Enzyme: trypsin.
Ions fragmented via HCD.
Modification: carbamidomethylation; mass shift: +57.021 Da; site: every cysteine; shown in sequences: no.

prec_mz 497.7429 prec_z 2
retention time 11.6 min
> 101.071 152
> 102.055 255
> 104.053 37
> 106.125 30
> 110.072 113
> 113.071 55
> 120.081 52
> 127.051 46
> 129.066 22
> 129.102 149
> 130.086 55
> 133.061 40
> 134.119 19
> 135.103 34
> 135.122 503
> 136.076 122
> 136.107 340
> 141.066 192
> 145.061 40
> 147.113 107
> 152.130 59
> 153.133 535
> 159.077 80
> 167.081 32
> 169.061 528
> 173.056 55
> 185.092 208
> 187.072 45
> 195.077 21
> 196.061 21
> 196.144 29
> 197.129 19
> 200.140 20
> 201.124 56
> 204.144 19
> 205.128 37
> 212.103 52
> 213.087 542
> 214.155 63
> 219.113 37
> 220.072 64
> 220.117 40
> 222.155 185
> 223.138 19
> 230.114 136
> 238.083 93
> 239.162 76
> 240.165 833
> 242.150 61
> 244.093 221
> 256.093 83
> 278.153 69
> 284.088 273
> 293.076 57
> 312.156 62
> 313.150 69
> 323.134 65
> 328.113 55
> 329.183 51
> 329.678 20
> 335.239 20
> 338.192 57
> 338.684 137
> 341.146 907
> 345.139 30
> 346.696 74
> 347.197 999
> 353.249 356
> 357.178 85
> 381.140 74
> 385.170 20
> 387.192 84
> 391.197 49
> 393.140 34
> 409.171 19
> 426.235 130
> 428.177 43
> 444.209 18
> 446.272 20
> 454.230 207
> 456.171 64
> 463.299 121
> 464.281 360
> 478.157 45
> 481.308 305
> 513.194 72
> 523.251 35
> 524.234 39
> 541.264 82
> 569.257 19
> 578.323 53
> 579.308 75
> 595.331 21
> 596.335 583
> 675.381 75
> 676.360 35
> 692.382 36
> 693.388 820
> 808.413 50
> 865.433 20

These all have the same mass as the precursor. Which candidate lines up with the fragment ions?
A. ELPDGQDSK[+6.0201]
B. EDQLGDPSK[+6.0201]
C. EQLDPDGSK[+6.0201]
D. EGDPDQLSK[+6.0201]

The answer is D. Totals of matched b and y ions: 3 for A, 3 for B, 3 for C and 10 for D.

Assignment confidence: 0.99
Assigned peaks: 347.20: y6²⁺, 341.15: int. PDQ, 240.17: y2, 693.39: y6, 596.34: y5, 213.09: int. DP, 153.13: y1, 169.06: b2-H2O, 135.12: y1-H2O, 464.28: y4-NH3, 353.25: y3, 136.11: y1-NH3, 481.31: y4, 284.09: b3-H2O, 102.06: a1, 244.09: int. DQ, 185.09: int. DP-CO, 454.23: int. PDQL, 222.16: y2-H2O, 101.07: imm(Q), 338.68: y6-NH3²⁺, 463.30: y4-H2O, 357.18: int. DQL, 541.26: int. PDQLS, 159.08: a2, 579.31: y5-NH3, 675.38: y6-H2O, 381.14: b4-H2O, 456.17: int. DPDQ, 214.16: int. QL-CO, 242.15: int. QL, 338.19: y6-H2O²⁺, 201.12: int. LS, 173.06: int. GD, 328.11: int. DPD, 578.32: y5-H2O, 329.18: int. QLS, 808.41: y7, 187.07: b2, 145.06: int. GD-CO, 676.36: y6-NH3, 335.24: y3-H2O, 865.43: y8, 223.14: y2-NH3, 444.21: int. DQLS